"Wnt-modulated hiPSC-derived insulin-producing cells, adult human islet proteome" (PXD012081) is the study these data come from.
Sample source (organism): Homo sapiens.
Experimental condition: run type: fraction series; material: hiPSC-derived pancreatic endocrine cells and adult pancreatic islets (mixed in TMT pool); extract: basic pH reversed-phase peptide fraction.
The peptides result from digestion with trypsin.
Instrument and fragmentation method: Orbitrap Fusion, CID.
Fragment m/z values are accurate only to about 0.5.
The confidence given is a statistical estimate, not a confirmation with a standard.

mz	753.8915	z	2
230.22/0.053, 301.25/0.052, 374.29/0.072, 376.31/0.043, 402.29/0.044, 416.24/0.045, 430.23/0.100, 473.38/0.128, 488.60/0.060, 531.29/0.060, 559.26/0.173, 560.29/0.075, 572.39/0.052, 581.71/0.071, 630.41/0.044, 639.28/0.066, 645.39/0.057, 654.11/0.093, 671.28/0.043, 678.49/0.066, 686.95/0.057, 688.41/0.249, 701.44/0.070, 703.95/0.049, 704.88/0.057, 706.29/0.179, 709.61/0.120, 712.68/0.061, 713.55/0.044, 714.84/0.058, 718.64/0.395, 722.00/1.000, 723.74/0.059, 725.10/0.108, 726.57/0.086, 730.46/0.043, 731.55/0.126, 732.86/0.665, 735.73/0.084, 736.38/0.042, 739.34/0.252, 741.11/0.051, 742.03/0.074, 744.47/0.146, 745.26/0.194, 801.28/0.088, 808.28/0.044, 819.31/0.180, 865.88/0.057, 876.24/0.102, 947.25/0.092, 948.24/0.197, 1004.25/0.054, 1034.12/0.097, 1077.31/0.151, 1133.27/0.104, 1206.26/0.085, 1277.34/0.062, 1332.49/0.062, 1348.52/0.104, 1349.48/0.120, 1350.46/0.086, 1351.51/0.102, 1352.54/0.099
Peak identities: 688.41 [y7+ or b4-H2O+]; 948.24 [y9+]; 819.31 [b5+]; 706.29 [b4+]; 559.26 [b3+]; 1077.31 [y10+]; 1133.27 [b9+]; 876.24 [b6+]; 430.23 [b2+]; 947.25 [b7+]; 801.28 [y8+ or b5-H2O+]; 1206.26 [y11+]; 374.29 [y3+]; 1332.49 [b11+]; 531.29 [a3+]; 1004.25 [b8+]; 301.25 [b1+]; 402.29 [a2+]; 671.28 [y7-NH3+]
Hits:
1) (tmt)-AEEFIGAGEQAR, probability 99%
Mods: a TMT 6/10/11-plex tag on the N-terminus
Monoisotopic mass: 1505.7677 Da
Precursor error: +0.5 ppm
Intensity explained: 28%
Bonds covered: 10 of 11
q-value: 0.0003
Protein: Chondroitin sulfate glucuronyltransferase (CHPF2, Q9P2E5)
Location: 210-221
Order not shown by the fragments: Q10-A11